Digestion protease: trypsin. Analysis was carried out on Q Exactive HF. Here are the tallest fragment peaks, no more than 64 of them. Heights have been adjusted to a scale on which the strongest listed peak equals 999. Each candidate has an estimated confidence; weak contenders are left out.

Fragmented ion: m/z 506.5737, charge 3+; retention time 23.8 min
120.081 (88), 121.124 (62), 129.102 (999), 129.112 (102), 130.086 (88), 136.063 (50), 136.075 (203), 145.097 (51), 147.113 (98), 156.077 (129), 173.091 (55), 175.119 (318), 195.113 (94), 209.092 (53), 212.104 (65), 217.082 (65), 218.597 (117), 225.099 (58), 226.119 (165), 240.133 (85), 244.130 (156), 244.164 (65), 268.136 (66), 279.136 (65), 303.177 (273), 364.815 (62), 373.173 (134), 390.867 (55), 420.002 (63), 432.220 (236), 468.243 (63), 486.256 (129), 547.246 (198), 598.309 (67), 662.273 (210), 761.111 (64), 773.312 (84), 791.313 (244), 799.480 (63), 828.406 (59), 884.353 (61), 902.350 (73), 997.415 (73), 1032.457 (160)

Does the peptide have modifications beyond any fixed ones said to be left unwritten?
No, there is none to report.

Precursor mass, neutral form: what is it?
1516.699 Da [(m/z − 1.00728) × 3].

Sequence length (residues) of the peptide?
Residue count: 12.

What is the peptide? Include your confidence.
IDKELQEDDEQR
Match probability: 0.99
Competing matches: nothing close

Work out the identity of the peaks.
y1+ 175.119
y2+ 303.177
y3+ 432.220
y4+ 547.246
y5+ 662.273
y6+ 791.313
y8+ 1032.457
b4+ 486.256
y6-H2O+ 773.312
y7-NH3+ 902.350
b4-H2O+ 468.243
int. DKE 373.173
Imm-R 129.112

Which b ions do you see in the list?
b4.